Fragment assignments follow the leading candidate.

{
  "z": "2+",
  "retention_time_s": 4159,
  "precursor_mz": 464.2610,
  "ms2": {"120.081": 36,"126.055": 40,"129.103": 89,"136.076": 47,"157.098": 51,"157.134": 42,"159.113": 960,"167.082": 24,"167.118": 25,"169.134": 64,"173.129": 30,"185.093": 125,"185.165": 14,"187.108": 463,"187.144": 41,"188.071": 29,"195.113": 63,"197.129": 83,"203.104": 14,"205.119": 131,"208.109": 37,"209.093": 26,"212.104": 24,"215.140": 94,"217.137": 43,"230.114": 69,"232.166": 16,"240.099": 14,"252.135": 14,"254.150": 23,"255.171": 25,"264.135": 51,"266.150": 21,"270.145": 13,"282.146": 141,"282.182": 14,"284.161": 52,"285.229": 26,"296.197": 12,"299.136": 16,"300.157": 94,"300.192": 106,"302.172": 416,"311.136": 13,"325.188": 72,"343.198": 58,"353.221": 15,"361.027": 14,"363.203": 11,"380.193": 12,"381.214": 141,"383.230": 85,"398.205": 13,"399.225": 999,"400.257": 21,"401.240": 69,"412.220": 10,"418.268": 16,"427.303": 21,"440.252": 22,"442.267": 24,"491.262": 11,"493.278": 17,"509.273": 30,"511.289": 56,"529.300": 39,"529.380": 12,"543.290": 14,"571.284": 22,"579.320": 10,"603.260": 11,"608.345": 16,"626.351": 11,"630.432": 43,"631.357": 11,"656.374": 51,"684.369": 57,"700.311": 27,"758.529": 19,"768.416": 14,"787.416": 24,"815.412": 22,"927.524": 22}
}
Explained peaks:
- y2+ +SV, 205.119
- y3+ +P, 302.172
- y4+ +P, 399.225
- b2+ +SV, 187.108
- b3+ +L, 300.192
- b4+ +T, 401.240
- b5+ +Q, 529.300
- b6+ +P, 626.351
- y3-H2O+, 284.161
- y4-H2O+, 381.214
- y5-H2O+, 509.273
- b3-H2O+, 282.182
- b4-H2O+, 383.230
- b5-H2O+, 511.289
- b6-H2O+, 608.345
- a2+, 159.113
- internal-PS-CO, 157.098
- internal-PS-H2O, 167.082
- internal-PP-CO, 167.118
- internal-PS, 185.093
- internal-LT-CO, 187.144
- internal-PP, 195.113
- internal-LT-H2O, 197.129
- internal-TQ-H2O, 212.104
- internal-LT, 215.140
- internal-TQ, 230.114
- internal-PPS-H2O, 264.135
- internal-PPS, 282.146
- internal-LTQ-H2O, 325.188
- internal-LTQ, 343.198
- internal-LTQP, 440.252
- internal-VLTQ, 442.267
Top candidate: SVLTQPPSV (near certain, 99%)
Modified residues: none; Chemical formula: C41H70N10O14; Calculated mass: 926.5073 Da; Precursor mass error: +0.2 ppm; Matched intensity: 78%; Bond coverage: 6 of 8; Neutral mass: 926.507 Da; Residues whose order the peaks leave open: S1-V2, S8-V9

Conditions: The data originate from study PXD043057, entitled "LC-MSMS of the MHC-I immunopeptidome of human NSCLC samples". Material from Homo sapiens was analysed. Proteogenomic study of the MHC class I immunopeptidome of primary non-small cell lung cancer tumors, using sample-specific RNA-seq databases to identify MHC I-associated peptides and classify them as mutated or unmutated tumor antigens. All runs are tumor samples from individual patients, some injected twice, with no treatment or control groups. Sample details: material: lung tumor tissue; clinical group: non-small cell lung carcinoma; extract: MHC class I immunoprecipitation (W6/32), eluted peptides. Digestion enzyme: none used. Spectrometer: orbitrap.